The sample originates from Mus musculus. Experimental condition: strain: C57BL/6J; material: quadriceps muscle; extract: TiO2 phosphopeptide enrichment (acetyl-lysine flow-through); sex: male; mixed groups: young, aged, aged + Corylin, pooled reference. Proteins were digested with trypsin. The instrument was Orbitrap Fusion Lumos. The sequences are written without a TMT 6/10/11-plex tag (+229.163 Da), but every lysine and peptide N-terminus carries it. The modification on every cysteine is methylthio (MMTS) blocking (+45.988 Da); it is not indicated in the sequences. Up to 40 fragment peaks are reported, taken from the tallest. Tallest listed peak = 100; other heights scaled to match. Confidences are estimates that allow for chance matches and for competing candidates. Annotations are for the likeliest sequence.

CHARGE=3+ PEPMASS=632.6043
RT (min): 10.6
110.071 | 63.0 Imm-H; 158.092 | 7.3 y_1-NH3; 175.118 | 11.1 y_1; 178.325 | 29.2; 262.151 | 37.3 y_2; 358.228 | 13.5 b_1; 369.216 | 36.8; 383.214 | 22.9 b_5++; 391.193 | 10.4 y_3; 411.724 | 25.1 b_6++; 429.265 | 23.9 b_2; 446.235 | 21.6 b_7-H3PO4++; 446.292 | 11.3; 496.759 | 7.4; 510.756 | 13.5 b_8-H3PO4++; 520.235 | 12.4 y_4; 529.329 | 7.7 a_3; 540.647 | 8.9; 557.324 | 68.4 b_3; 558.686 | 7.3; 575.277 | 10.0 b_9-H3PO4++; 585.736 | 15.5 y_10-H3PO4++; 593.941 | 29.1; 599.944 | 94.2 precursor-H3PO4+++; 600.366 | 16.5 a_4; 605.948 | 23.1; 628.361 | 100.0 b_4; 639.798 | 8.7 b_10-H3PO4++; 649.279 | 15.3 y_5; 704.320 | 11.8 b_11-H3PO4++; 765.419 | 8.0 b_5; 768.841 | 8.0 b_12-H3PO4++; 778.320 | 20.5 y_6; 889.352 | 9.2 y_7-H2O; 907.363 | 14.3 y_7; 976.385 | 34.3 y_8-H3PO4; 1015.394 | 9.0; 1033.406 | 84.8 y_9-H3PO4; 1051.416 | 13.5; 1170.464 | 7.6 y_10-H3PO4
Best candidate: QAQAHGS[+79.9663]EEEEESR
Match confidence: secure
Elemental formula: C69[13C]4H116N22[15N]O34P; Calculated mass: 1894.7897 Da; Precursor mass error: +0.7 ppm; Bond coverage: 13 of 13; Measured neutral mass: 1894.791 Da; Order not shown by the fragments: none